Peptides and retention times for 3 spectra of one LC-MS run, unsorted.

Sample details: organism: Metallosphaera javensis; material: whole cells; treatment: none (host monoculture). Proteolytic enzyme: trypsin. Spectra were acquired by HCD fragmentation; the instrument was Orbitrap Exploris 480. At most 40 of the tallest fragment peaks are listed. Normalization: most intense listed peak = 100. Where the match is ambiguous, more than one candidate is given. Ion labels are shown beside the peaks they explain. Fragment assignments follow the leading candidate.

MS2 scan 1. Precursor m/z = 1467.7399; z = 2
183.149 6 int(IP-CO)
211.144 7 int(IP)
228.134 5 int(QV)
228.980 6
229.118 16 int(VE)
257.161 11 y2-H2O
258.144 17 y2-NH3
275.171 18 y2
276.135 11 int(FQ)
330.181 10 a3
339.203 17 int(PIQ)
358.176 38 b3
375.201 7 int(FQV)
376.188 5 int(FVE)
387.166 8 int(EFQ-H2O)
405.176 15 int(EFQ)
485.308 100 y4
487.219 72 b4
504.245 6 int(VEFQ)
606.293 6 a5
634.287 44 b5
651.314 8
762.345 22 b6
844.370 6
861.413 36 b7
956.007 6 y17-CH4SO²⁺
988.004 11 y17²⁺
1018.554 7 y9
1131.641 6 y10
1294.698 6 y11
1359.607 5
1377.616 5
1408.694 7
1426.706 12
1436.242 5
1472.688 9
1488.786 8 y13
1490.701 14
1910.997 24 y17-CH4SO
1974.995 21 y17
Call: (-17.03)-QFVEFQVVPEM(+15.99)IGHYLGEFSIPIQK [99%]
Retention time: 79.4 min

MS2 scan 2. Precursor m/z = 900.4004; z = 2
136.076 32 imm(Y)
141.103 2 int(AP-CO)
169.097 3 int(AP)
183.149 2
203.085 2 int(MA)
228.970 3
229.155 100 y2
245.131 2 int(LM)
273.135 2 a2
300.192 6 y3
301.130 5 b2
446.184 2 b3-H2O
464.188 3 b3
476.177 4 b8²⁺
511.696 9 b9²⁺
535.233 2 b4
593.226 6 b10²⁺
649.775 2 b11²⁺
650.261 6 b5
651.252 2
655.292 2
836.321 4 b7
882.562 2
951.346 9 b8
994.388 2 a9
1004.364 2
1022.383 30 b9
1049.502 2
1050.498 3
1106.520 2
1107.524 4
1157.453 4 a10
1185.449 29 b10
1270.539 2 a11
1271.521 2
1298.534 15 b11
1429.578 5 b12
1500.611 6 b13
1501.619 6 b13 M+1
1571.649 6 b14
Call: HYYADGEDAYLMAAPL [99%]
Retention time: 65.9 min

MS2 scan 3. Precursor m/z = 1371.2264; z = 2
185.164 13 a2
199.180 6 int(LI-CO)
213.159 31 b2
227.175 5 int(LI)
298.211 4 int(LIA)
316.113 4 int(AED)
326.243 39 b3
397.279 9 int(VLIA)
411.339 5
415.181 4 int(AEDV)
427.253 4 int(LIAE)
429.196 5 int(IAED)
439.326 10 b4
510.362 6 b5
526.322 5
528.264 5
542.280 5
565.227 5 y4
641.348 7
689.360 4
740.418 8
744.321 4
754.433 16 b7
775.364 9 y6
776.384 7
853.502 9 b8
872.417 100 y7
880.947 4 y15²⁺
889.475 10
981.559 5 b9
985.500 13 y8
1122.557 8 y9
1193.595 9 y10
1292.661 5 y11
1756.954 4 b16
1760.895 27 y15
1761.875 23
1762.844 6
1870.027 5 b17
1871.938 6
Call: LVLIAEDVQPEEIVAHLPPLC(+57.02)EEK [99%]
Retention time: 74.6 min